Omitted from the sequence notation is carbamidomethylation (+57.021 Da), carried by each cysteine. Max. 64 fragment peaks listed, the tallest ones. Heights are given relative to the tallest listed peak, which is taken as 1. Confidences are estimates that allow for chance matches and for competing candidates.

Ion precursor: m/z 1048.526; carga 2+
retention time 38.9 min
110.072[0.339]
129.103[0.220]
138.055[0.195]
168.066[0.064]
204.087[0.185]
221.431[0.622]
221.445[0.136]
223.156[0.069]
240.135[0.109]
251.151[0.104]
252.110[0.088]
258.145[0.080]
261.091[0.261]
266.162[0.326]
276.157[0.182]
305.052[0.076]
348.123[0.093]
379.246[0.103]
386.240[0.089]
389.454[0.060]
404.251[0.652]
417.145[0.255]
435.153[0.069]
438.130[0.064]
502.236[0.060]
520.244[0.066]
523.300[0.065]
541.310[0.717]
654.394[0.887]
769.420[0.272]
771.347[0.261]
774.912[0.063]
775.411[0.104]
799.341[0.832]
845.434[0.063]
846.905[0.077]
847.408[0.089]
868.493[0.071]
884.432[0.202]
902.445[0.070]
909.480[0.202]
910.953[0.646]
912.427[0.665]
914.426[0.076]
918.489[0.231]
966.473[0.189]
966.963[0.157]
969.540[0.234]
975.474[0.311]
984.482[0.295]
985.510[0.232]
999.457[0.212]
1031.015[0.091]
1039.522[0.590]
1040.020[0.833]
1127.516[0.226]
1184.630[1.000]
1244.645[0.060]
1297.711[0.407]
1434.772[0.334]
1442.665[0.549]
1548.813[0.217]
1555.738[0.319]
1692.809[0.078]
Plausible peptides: {"MESSINHISQTVDIHKEK": "99%"}
PTMs: none
Matched intensity: 85%
Bonds covered: 16 of 17
Observed mass: 2095.037 Da
Peak assignments: y2 276.16; y3 404.25; y4 541.31; y5 654.39; y6 769.42; y7 868.49; y8 969.54; y10 1184.63; y11 1297.71; y12 1434.77; y13 1548.81; y13++ 774.91; y16++ 918.49; b2 261.09; b3 348.12; b4 435.15; b7 799.34; b8 912.43; b9 999.46; b10 1127.52; b13 1442.67; b14 1555.74; b15 1692.81; b15++ 846.91; b16++ 910.95; b17++ 975.47; y1-H2O 129.10; y2-H2O 258.15; y3-H2O 386.24; y4-H2O 523.30; y16-H2O++ 909.48; b4-H2O 417.15; b16-NH3++ 902.45; b17-H2O++ 966.47; b17-NH3++ 966.96; a7 771.35; a8 884.43; precursor-H2O++ 1039.52; precursor-NH3++ 1040.02; int HI-CO 223.16; int HI 251.15; int NH 252.11; int HK 266.16; int IHK 379.25; imm(H) 110.07; y13++ iso1 775.41; b15++ iso1 847.41

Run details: The specimen is from Homo sapiens. Experimental condition: material: bladder tissue; method: LC-MS/MS, Q Exactive HF. Peptides were produced with trypsin as the protease. Frag. method: HCD.